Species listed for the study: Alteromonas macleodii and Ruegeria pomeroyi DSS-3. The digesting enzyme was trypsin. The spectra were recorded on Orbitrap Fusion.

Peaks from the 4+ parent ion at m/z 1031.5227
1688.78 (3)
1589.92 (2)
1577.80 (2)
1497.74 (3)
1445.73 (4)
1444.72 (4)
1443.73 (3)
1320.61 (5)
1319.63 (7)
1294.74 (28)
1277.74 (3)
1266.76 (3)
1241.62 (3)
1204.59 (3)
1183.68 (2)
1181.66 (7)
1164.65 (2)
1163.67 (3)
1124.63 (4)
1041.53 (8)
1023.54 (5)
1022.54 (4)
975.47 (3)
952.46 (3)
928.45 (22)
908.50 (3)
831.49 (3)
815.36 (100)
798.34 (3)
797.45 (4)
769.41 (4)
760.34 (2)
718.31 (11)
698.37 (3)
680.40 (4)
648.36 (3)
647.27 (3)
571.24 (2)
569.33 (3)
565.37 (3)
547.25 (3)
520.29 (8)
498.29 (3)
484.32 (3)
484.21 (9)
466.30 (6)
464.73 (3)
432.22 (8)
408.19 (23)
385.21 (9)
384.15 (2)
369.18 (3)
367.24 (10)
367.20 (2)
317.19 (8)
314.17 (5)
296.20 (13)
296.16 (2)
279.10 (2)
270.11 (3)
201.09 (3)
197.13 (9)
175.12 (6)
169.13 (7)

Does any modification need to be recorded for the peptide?
Yes, this peptide carries carbamidomethylation on C23.

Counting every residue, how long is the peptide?
A total of 40 residues.

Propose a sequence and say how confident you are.
EALAIAEANKLGIPVVAVVDTNC(cam)SPDGVDYIIPGNDDAAR
Confidence: 0.99

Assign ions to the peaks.
169.13 -> int PV-CO, 175.12 -> y1, 197.13 -> int PV, 201.09 -> b2, 270.11 -> int PDG, 279.10 -> int DY, 296.16 -> b3-H2O, 296.20 -> int PVV, 314.17 -> b3, 317.19 -> y3, 367.20 -> b4-H2O, 367.24 -> int GIPV, 369.18 -> int PDGV, 384.15 -> int PGND, 385.21 -> b4, 408.19 -> y8++, 432.22 -> y4, 464.73 -> y9++, 466.30 -> int PVVAV, 484.21 -> int PDGVD, 498.29 -> b5, 547.25 -> y5, 565.37 -> int PVVAVV, 569.33 -> b6, 647.27 -> int PDGVDY, 698.37 -> b7, 718.31 -> y7, 769.41 -> b8, 798.34 -> y8-NH3, 815.36 -> y8, 928.45 -> y9, 1041.53 -> y10, 1124.63 -> b11, 1181.66 -> b12, 1204.59 -> y11, 1294.74 -> b13, 1319.63 -> y12, 1589.92 -> b16

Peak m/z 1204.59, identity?
Identity of m/z 1204.59: y11 - the last 11 residues (YIIPGNDDAAR), charge 1+.